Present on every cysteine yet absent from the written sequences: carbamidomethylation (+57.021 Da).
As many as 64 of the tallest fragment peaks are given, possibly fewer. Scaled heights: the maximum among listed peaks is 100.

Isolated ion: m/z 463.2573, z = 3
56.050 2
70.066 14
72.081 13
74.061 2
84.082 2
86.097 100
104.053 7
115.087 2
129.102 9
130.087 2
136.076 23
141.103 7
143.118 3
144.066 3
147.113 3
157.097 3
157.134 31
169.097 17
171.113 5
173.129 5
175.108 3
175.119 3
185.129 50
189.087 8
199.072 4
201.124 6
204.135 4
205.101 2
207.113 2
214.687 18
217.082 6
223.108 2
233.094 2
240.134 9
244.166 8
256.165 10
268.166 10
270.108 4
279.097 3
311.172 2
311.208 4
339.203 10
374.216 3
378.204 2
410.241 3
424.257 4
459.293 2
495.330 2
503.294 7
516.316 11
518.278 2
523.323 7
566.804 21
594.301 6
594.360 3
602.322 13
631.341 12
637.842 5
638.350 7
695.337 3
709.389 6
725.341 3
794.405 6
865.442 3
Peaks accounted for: Imm-P (70.066), Imm-V (72.081), y1^2 (74.061), Imm-K-NH3 (84.082), Imm-L/I (86.097), y1-H2O (129.102), y1-NH3 (130.087), Imm-Y (136.076), int. AP-CO (141.103), int. AV-CO (143.118), y1 (147.113), a2 (157.134), int. AP (169.097), int. AV (171.113), b2 (185.129), int. AAP (240.134), y2 (244.166), b3 (256.165), int. PAV (268.166), int. YD (279.097), int. AAPA (311.172), int. APAV (339.203), y11^3 (378.204), b5 (424.257), y4 (459.293), a6 (495.330), y5 (516.316), y10^2 (518.278), b6 (523.323), y11^2 (566.804), b7 (594.360), y12^2 (602.322), y6 (631.341), y13^2 (637.842), y13^2 iso1 (638.350), y7 (794.405), y8 (865.442)
Proposed sequence: LAAPAVAYDGSKPK, 99%
PTMs: none
Elemental formula: C63H102N16O19
Precursor mass error: -0.5 ppm
Explained intensity: 78%
Organism: Cryptococcus neoformans
Neutral mass: 1386.750 Da
Residues whose order the peaks leave open: S11-K12

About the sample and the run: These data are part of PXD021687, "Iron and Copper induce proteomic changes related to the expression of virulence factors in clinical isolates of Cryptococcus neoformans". Sampled organism(s): Cryptococcus neoformans VNI. Digestion enzyme: trypsin. Mass spectrometer: Q Exactive HF.